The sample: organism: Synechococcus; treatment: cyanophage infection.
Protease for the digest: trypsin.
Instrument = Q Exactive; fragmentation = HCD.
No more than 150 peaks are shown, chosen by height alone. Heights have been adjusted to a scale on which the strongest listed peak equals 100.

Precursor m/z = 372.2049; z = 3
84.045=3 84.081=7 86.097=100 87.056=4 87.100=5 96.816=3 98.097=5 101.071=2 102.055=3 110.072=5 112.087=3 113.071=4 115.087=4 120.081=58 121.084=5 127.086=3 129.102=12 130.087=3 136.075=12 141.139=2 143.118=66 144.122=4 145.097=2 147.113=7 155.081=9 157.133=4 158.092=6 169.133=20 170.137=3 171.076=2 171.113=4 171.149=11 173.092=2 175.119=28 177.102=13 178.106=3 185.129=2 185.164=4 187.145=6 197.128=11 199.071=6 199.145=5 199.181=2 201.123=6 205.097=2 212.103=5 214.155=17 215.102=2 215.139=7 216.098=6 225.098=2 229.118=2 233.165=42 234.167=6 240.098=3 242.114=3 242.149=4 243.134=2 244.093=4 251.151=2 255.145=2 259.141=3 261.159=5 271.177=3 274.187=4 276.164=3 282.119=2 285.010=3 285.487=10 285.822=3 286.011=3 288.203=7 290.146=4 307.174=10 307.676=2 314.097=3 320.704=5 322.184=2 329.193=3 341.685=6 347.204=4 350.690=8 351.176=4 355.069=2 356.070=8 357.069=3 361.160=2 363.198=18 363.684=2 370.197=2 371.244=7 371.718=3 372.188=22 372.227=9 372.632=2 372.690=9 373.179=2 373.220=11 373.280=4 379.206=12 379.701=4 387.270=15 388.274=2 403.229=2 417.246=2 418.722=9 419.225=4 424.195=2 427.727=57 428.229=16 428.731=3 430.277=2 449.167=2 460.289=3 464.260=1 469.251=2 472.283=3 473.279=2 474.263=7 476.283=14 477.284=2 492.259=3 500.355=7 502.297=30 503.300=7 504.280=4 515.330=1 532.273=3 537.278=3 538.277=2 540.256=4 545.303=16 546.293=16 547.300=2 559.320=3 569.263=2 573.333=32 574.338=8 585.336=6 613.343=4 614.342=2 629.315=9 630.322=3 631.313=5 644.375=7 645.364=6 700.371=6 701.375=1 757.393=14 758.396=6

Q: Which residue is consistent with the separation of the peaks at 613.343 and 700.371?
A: The two peaks differ by 87.028; this matches serine (S), residue mass 87.032.

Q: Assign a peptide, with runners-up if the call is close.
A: FIPGSHISTR
Conf.: high

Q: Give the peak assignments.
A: 86.097 immonium L/I, 87.100 immonium L/I 13C, 110.072 immonium H, 112.087 immonium R-NH3, 120.081 immonium F, 121.084 immonium F 13C, 127.086 PG-CO internal, 155.081 PG internal, 158.092 y1-NH3, 175.119 y1, 201.123 IS internal, 225.098 SH internal, 233.165 a2, 234.167 a2 13C, 242.114 PGS internal, 251.151 HI internal, 259.141 y2-NH3, 261.159 b2, 276.164 y2, 282.119 GSH internal, 285.487 y8+++, 285.822 y8+++ 13C, 307.174 y5++, 307.676 y5++ 13C, 341.685 y6-H2O++, 350.690 y6++, 363.198 y3, 370.197 y7-H2O++, 418.722 y8-H2O++, 419.225 y8-H2O++ 13C, 427.727 y8++, 428.229 y8++ 13C, 428.731 y8++ 13C2, 476.283 y4, 477.284 y4 13C, 492.259 PGSHI internal, 613.343 y5, 614.342 y5 13C, 700.371 y6, 701.375 y6 13C, 757.393 y7, 758.396 y7 13C